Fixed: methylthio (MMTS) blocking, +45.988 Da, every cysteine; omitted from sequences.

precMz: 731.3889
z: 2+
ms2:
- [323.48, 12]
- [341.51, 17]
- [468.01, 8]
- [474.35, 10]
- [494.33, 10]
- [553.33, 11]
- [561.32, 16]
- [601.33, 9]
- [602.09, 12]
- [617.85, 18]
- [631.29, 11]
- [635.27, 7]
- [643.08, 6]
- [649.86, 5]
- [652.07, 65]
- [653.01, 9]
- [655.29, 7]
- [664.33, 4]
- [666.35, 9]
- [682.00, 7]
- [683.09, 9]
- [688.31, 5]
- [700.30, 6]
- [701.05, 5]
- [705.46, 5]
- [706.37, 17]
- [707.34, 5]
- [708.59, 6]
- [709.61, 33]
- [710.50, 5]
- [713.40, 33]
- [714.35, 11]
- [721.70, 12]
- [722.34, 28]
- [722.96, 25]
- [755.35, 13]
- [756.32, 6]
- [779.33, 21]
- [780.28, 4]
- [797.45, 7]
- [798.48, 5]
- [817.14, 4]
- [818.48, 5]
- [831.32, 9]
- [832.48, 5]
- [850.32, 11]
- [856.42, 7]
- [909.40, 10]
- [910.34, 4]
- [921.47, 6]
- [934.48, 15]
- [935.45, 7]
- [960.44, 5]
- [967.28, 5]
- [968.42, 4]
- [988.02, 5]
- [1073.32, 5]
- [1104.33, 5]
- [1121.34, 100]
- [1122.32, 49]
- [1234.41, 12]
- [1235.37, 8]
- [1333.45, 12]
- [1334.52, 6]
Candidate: KVIPDYDEINQK
Posterior probability: 0.90
Modified residues: none
Calculated monoisotopic mass: 1460.7511 Da
Mass error: +8.3 ppm
Share of listed intensity explained: 39%
Bond coverage: 7 of 11
Precursor neutral mass: 1460.763 Da
Order not fixed by the main ion series: P4-D5, Y6-D7, N10-K12
Peak identities: 553.33 [b5], 561.32 [y9^2], 617.85 [y10^2], 631.29 [y5], 688.31 [a6], 722.34 [parent-18^2], 831.32 [b7], 832.48 [b7 13C], 909.40 [y7], 910.34 [y7 13C], 960.44 [b8], 1073.32 [b9], 1104.33 [y9-17], 1121.34 [y9], 1122.32 [y9 13C], 1234.41 [y10], 1235.37 [y10 13C], 1333.45 [y11], 1334.52 [y11 13C]

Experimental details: The sample was sourced from Bemisia tabaci. Sample conditions: material: whole adult insects; medium: cotton seedlings. The sample was digested using trypsin. The instrument used was LTQ Orbitrap Velos. Fragment tolerance: 0.5 m/z.